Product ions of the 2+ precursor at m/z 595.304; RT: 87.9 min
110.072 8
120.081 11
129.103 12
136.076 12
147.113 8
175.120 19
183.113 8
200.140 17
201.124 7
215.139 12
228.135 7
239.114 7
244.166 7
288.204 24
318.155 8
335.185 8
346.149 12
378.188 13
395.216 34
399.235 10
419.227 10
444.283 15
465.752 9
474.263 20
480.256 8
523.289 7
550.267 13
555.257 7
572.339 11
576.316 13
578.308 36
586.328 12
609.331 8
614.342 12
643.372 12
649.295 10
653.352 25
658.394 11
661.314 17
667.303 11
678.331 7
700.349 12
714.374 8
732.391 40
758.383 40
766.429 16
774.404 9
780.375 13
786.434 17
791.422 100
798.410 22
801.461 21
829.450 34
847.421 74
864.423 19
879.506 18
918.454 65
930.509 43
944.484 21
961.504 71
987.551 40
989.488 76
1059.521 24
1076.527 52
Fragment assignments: 175.12 y1; 288.20 y2; 732.39 y6; 847.42 y7; 918.45 y8; 989.49 y9; 1076.53 y10; 201.12 b2; 714.37 y6-H2O; 183.11 b2-H2O; 244.17 a3
Shortlist:
1) LSAADSLEDLR (90%)
PTMs: none
Formula: C49H84N14O20
Monoisotopic mass: 1188.5986 Da
Stretches of unproven order: S6-D9

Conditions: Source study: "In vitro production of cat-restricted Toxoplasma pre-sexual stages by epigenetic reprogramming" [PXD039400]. The study covers Homo sapiens and Toxoplasma gondii RH. Digestion: trypsin. Instrument: Q Exactive HF.